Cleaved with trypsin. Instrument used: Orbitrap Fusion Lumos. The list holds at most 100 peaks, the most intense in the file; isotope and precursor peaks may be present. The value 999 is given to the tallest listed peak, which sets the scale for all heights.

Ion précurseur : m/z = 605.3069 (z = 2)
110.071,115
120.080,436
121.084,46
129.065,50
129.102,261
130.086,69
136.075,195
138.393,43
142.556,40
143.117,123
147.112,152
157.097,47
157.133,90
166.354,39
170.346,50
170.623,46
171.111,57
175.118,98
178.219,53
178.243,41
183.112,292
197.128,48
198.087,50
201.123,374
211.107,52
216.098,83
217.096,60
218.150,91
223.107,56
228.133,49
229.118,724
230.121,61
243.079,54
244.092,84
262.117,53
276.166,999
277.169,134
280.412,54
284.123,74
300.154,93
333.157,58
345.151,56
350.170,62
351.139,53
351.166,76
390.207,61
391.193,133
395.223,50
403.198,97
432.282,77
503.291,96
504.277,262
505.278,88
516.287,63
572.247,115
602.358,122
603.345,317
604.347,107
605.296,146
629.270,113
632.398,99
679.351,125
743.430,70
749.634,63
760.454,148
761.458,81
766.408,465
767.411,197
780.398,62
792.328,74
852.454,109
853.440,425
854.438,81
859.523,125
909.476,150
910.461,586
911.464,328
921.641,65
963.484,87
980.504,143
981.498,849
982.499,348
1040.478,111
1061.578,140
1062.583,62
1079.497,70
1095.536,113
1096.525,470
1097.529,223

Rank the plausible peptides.
1. LDAGSYVLN[Deamidated]TR, probability 99%

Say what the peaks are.
internal-AG 129.07
imm Y 136.08
y1 175.12
internal-AGS-H2O 198.09
a2 201.12
b2-H2O 211.11
internal-AGS 216.10
b2 229.12
b2 isotope 230.12
internal-DAG 244.09
y2 276.17
y2 isotope 277.17
b3 300.15
internal-SYV 350.17
y3 391.19
y4 504.28
y4 isotope 505.28
y5 603.35
y5 isotope 604.35
y6 766.41
y6 isotope 767.41
y7 853.44
y7 isotope 854.44
y8 910.46
y8 isotope 911.46
y9-H2O 963.48
y9 981.50
y9 isotope 982.50
y10-NH3 1079.50
y10 1096.53
y10 isotope 1097.53

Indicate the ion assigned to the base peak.
m/z 276.166, ion y2, the last 2 residues (TR), charge 1+.

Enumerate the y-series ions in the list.
y1, y2, y3, y4, y5, y6, y7, y8, y9 and y10.

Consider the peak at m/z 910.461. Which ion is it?
What appears at m/z 910.461 is y8, namely the last 8 residues (GSYVLNTR), charge 1+.

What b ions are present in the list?
b2 and b3.